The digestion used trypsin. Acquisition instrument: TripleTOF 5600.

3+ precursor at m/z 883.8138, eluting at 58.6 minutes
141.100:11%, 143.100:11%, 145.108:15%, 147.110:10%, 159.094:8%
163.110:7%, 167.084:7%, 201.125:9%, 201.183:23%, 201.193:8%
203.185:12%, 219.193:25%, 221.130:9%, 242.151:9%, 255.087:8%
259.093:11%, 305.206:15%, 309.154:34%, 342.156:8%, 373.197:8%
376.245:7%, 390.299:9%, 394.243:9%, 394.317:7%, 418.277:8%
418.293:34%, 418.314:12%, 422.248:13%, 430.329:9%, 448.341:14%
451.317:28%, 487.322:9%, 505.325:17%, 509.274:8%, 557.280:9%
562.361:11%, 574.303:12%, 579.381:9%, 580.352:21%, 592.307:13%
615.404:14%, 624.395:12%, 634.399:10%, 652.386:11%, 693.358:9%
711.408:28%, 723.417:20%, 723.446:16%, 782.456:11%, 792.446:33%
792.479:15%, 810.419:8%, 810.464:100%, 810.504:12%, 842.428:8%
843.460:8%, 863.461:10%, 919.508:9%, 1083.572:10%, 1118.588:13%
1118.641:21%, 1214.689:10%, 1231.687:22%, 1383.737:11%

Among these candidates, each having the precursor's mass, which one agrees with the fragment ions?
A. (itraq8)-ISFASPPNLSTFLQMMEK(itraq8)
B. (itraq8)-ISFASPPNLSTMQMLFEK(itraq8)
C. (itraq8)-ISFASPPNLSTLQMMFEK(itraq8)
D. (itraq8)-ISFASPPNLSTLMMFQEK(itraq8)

A = (itraq8)-ISFASPPNLSTFLQMMEK(itraq8).

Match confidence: high
Fragment ions: 451.317 [y1 +K(itraq8)], 580.352 [y2 +E], 711.408 [y3 +M], 842.428 [y4 +M], 1083.572 [y6 +LQ], 418.293 [b1 +(itraq8)-I], 505.325 [b2 +S], 652.386 [b3 +F], 723.446 [b4 +A], 810.464 [b5 +S], 1118.588 [b8 +PPN], 1231.687 [b9 +L], 562.361 [y2-H2O], 863.461 [y12-NH3^2+], 487.322 [b2-H2O], 634.399 [b3-H2O], 792.446 [b5-H2O], 1214.689 [b9-NH3], 390.299 [a1], 624.395 [a3], 309.154 [internal PPN]